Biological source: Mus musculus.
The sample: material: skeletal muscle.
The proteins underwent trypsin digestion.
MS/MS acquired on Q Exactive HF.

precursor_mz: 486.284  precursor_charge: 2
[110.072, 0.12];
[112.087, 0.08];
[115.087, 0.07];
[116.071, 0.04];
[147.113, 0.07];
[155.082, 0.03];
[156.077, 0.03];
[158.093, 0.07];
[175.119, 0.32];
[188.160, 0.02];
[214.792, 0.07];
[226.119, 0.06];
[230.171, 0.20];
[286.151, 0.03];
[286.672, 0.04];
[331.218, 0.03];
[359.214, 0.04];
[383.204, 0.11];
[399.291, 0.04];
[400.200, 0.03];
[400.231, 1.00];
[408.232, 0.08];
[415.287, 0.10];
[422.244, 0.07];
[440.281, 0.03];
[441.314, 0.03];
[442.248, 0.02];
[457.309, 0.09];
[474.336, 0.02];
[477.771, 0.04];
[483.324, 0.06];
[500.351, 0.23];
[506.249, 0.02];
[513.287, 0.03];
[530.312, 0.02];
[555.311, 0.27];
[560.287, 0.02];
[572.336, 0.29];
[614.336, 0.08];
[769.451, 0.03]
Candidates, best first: {"(tmt)-ARDPGAR": "75%"}
Ions assigned:
112.087: immonium R-NH3
155.082: internal-PG
158.093: y1-NH3
175.119: y1
226.119: internal-PGA
230.171: tag ion
286.151: y3-NH3
383.204: y4-NH3
400.231: y4
440.281: b2-NH3
457.309: b2
477.771: p-NH3^2+
555.311: b3-NH3
572.336: b3